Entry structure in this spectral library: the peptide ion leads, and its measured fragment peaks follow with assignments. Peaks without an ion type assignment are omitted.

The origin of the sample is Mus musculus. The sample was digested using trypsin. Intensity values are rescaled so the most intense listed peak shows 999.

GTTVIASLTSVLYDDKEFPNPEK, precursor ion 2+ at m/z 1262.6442
m/z:147.113 | I:113 | ann:y(1)
m/z:201.124 | I:147 | ann:int TV
m/z:227.103 | I:141 | ann:int PE
m/z:242.113 | I:721 | ann:b(3)-H2O
m/z:260.124 | I:249 | ann:b(3)
m/z:331.198 | I:235 | ann:a(4)
m/z:341.182 | I:973 | ann:b(4)-H2O
m/z:355.198 | I:210 | ann:y(3)-H2O
m/z:359.193 | I:819 | ann:b(4)
m/z:373.208 | I:999 | ann:y(3)
m/z:454.267 | I:303 | ann:b(5)-H2O
m/z:472.277 | I:281 | ann:b(5)
m/z:525.304 | I:233 | ann:b(6)-H2O
m/z:543.317 | I:197 | ann:b(6)
m/z:584.304 | I:979 | ann:y(5)
m/z:612.335 | I:346 | ann:b(7)-H2O
m/z:630.347 | I:165 | ann:b(7)
m/z:725.418 | I:262 | ann:b(8)-H2O
m/z:731.372 | I:450 | ann:y(6)
m/z:743.428 | I:108 | ann:b(8)
m/z:826.466 | I:145 | ann:b(9)-H2O
m/z:860.414 | I:195 | ann:y(7)
m/z:988.506 | I:326 | ann:y(8)
m/z:1012.568 | I:125 | ann:b(11)-H2O
m/z:1103.536 | I:358 | ann:y(9)
m/z:1218.562 | I:306 | ann:y(10)
m/z:1254.141 | I:121 | ann:parent-NH3^2
m/z:1381.628 | I:506 | ann:y(11)
m/z:1494.712 | I:620 | ann:y(12)
m/z:1593.782 | I:211 | ann:y(13)
m/z:1594.786 | I:226 | ann:y(13) M+1
m/z:1680.818 | I:374 | ann:y(14)
m/z:1781.873 | I:414 | ann:y(15)
m/z:1981.984 | I:203 | ann:y(17)
m/z:2053.026 | I:152 | ann:y(18)
m/z:2054.023 | I:210 | ann:y(18) M+1
Match confidence: firm

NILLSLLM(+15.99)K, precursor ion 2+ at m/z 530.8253
m/z:129.102 | I:136 | ann:y(1)-H2O
m/z:130.086 | I:42 | ann:y(1)-NH3
m/z:147.113 | I:70 | ann:y(1)
m/z:173.128 | I:41 | ann:int LS-CO
m/z:183.113 | I:139 | ann:int LS-H2O
m/z:199.180 | I:63 | ann:int IL-CO
m/z:200.139 | I:999 | ann:a(2)
m/z:201.122 | I:72 | ann:int LS
m/z:227.176 | I:58 | ann:int IL
m/z:228.134 | I:360 | ann:b(2)
m/z:230.149 | I:53 | ann:y(2)-CH4SO
m/z:261.125 | I:36 | ann:int LM(+15.99)
m/z:276.137 | I:28 | ann:y(2)-H2O
m/z:294.148 | I:147 | ann:y(2)
m/z:296.196 | I:56 | ann:int LLS-H2O
m/z:314.206 | I:79 | ann:int LLS
m/z:324.191 | I:23 | ann:b(3)-NH3
m/z:341.219 | I:126 | ann:b(3)
m/z:343.233 | I:49 | ann:y(3)-CH4SO
m/z:407.232 | I:76 | ann:y(3)
m/z:427.292 | I:66 | ann:int ILLS
m/z:456.319 | I:22 | ann:y(4)-CH4SO
m/z:520.318 | I:43 | ann:y(4)
m/z:543.350 | I:95 | ann:y(5)-CH4SO
m/z:607.349 | I:162 | ann:y(5)
m/z:656.434 | I:145 | ann:y(6)-CH4SO
m/z:720.430 | I:170 | ann:y(6)
m/z:769.522 | I:271 | ann:y(7)-CH4SO
m/z:833.516 | I:244 | ann:y(7)
Match confidence: firm

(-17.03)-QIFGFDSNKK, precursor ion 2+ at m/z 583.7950
m/z:101.071 | I:18 | ann:imm Q
m/z:120.081 | I:999 | ann:imm F
m/z:129.102 | I:183 | ann:y(1)-H2O
m/z:130.086 | I:59 | ann:y(1)-NH3
m/z:147.113 | I:89 | ann:y(1)
m/z:177.102 | I:88 | ann:int FG-CO
m/z:197.129 | I:159 | ann:a(2)
m/z:205.097 | I:93 | ann:int FG
m/z:225.122 | I:23 | ann:b(2)
m/z:243.146 | I:26 | ann:int NK
m/z:275.208 | I:37 | ann:y(2)
m/z:320.124 | I:22 | ann:int GFD
m/z:344.198 | I:19 | ann:a(3)
m/z:369.692 | I:60 | ann:y(6)^2
m/z:372.190 | I:147 | ann:b(3)
m/z:389.251 | I:25 | ann:y(3)
m/z:398.203 | I:139 | ann:y(7)^2
m/z:429.215 | I:80 | ann:b(4)
m/z:459.258 | I:17 | ann:y(4)-NH3
m/z:471.738 | I:226 | ann:y(8)^2
m/z:476.283 | I:130 | ann:y(4)
m/z:573.298 | I:29 | ann:y(5)-H2O
m/z:574.277 | I:29 | ann:y(5)-NH3
m/z:591.310 | I:236 | ann:y(5)
m/z:738.378 | I:137 | ann:y(6)
m/z:777.385 | I:29 | ann:y(7)-H2O
m/z:795.398 | I:371 | ann:y(7)
m/z:942.467 | I:84 | ann:y(8)
Match confidence: firm

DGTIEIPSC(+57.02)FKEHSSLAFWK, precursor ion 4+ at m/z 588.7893
m/z:102.055 | I:177 | ann:imm E
m/z:110.072 | I:635 | ann:imm H
m/z:120.081 | I:788 | ann:imm F
m/z:129.102 | I:794 | ann:y(1)-H2O
m/z:130.086 | I:202 | ann:y(1)-NH3
m/z:131.081 | I:209 | ann:int GT-CO
m/z:141.066 | I:132 | ann:int GT-H2O
m/z:145.061 | I:135 | ann:a(2)
m/z:147.113 | I:321 | ann:y(1)
m/z:159.076 | I:167 | ann:int GT
m/z:159.092 | I:381 | ann:imm W
m/z:173.056 | I:184 | ann:b(2)
m/z:187.144 | I:360 | ann:int TI-CO
m/z:197.129 | I:261 | ann:int TI-H2O
m/z:201.124 | I:281 | ann:int SL
m/z:215.139 | I:999 | ann:int TI
m/z:243.133 | I:568 | ann:int IE
m/z:246.108 | I:153 | ann:a(3)
m/z:256.092 | I:280 | ann:b(3)-H2O
m/z:274.103 | I:384 | ann:b(3)
m/z:333.192 | I:268 | ann:y(2)
m/z:369.177 | I:164 | ann:b(4)-H2O
m/z:480.259 | I:125 | ann:y(3)
m/z:498.221 | I:134 | ann:b(5)-H2O
m/z:551.295 | I:128 | ann:y(4)
m/z:575.278 | I:709 | ann:y(14)^3
m/z:690.356 | I:148 | ann:y(11)^2
m/z:751.407 | I:142 | ann:y(6)
m/z:770.376 | I:228 | ann:y(12)^2
m/z:813.887 | I:285 | ann:y(13)^2
m/z:838.438 | I:212 | ann:y(7)
m/z:853.418 | I:112 | ann:y(14)-H2O^2
m/z:862.413 | I:829 | ann:y(14)^2
m/z:975.495 | I:125 | ann:y(8)
Match confidence: firm

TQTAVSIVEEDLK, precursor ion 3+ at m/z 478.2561
m/z:101.071 | I:81 | ann:imm Q
m/z:102.055 | I:160 | ann:imm E
m/z:129.102 | I:765 | ann:y(1)-H2O
m/z:130.086 | I:295 | ann:y(1)-NH3
m/z:147.113 | I:668 | ann:y(1)
m/z:173.092 | I:139 | ann:int TA
m/z:173.128 | I:281 | ann:int SI-CO
m/z:201.123 | I:376 | ann:int SI
m/z:229.118 | I:312 | ann:int VE
m/z:230.113 | I:396 | ann:b(2)
m/z:240.133 | I:83 | ann:int AVS-H2O
m/z:242.186 | I:89 | ann:y(2)-H2O
m/z:258.145 | I:95 | ann:int AVS
m/z:260.197 | I:681 | ann:y(2)
m/z:272.162 | I:83 | ann:int TAV
m/z:313.150 | I:140 | ann:b(3)-H2O
m/z:331.162 | I:83 | ann:b(3)
m/z:356.108 | I:213 | ann:int EED-H2O
m/z:374.119 | I:217 | ann:int EED
m/z:375.222 | I:231 | ann:y(3)
m/z:384.187 | I:240 | ann:b(4)-H2O
m/z:402.198 | I:235 | ann:b(4)
m/z:473.187 | I:168 | ann:int VEED
m/z:483.253 | I:95 | ann:b(5)-H2O
m/z:501.267 | I:92 | ann:b(5)
m/z:504.264 | I:326 | ann:y(4)
m/z:570.288 | I:275 | ann:b(6)-H2O
m/z:588.298 | I:140 | ann:b(6)
m/z:615.297 | I:217 | ann:y(5)-H2O
m/z:633.308 | I:954 | ann:y(5)
m/z:683.374 | I:103 | ann:b(7)-H2O
m/z:732.376 | I:999 | ann:y(6)
m/z:932.492 | I:110 | ann:y(8)
Match confidence: firm

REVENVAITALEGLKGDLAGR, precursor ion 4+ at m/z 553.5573
m/z:102.055 | I:31 | ann:imm E
m/z:145.098 | I:56 | ann:int TA-CO
m/z:157.133 | I:152 | ann:int AI-CO
m/z:173.092 | I:77 | ann:int TA
m/z:175.119 | I:69 | ann:y(1)
m/z:185.128 | I:75 | ann:int AI
m/z:187.144 | I:45 | ann:int IT-CO
m/z:197.127 | I:39 | ann:int IT-H2O
m/z:215.139 | I:60 | ann:int IT
m/z:232.140 | I:34 | ann:y(2)
m/z:243.133 | I:46 | ann:int LE
m/z:257.633 | I:39 | ann:b(4)^2
m/z:268.166 | I:102 | ann:int AIT-H2O
m/z:286.176 | I:94 | ann:int AIT
m/z:300.155 | I:51 | ann:int LEG
m/z:350.192 | I:59 | ann:y(7)-NH3^2
m/z:357.215 | I:35 | ann:int AITA
m/z:364.191 | I:67 | ann:b(6)^2
m/z:385.220 | I:82 | ann:b(3)
m/z:399.711 | I:45 | ann:b(7)^2
m/z:416.262 | I:190 | ann:y(4)
m/z:443.758 | I:66 | ann:y(9)^2
m/z:499.273 | I:67 | ann:y(10)-H2O^2
m/z:508.280 | I:154 | ann:y(10)^2
m/z:514.260 | I:187 | ann:b(4)
m/z:531.292 | I:34 | ann:y(5)
m/z:564.821 | I:311 | ann:y(11)^2
m/z:588.309 | I:323 | ann:y(6)
m/z:600.339 | I:345 | ann:y(12)^2
m/z:628.304 | I:999 | ann:b(5)
m/z:641.856 | I:40 | ann:y(13)-H2O^2
m/z:650.865 | I:792 | ann:y(13)^2
m/z:698.398 | I:45 | ann:y(7)-H2O
m/z:699.379 | I:240 | ann:y(7)-NH3
m/z:707.406 | I:450 | ann:y(14)^2
m/z:716.405 | I:240 | ann:y(7)
m/z:727.372 | I:480 | ann:b(6)
m/z:742.927 | I:231 | ann:y(15)^2
m/z:770.413 | I:112 | ann:a(7)
m/z:781.384 | I:63 | ann:b(7)-NH3
m/z:798.409 | I:394 | ann:b(7)
m/z:829.487 | I:54 | ann:y(8)
m/z:886.508 | I:343 | ann:y(9)
m/z:911.492 | I:35 | ann:b(8)
m/z:1015.550 | I:193 | ann:y(10)
m/z:1128.629 | I:101 | ann:y(11)
m/z:1199.665 | I:56 | ann:y(12)
m/z:1300.719 | I:33 | ann:y(13)
Match confidence: firm